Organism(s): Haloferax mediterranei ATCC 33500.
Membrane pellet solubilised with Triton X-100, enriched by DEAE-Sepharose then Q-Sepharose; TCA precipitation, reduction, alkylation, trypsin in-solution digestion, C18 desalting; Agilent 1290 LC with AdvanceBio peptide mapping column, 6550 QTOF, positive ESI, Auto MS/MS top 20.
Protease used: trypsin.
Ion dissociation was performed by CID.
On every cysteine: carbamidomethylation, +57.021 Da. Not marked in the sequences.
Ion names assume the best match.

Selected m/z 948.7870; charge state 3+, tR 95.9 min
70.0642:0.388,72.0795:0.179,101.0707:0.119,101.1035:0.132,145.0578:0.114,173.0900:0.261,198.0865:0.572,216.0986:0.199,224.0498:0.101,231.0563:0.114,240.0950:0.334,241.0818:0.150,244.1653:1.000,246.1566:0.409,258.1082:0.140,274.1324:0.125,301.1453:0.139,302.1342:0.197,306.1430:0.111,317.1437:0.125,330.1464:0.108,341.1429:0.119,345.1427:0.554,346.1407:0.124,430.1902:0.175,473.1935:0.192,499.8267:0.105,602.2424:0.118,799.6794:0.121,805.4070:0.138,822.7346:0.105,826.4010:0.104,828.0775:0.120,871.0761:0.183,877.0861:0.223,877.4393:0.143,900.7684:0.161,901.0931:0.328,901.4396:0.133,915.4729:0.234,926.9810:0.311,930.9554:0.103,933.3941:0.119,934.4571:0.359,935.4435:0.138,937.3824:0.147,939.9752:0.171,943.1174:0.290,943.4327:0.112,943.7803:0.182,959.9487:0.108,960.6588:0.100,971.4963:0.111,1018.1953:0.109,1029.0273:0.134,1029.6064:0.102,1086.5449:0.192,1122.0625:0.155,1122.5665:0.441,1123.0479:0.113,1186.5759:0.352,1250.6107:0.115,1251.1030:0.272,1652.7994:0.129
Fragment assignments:
246.1566,y2
1029.0273,y18^2+
1086.5449,y19^2+
1122.0625,y20^2+
1186.5759,y21^2+
1250.6107,y22^2+
877.0861,y23^3+
900.7684,y24^3+
216.0986,b2
345.1427,b3
473.1935,b4
602.2424,b5
198.0865,b2-H2O
317.1437,a3
943.1174,precursor-NH3^3+
72.0795,immonium V
101.0707,immonium Q
1251.1030,y22^2+ iso1
Candidates:
  [Carbamyl]-TAEQEADDIVEEAEAKREELVAEAR, 40%
Measured neutral mass: 2843.339 Da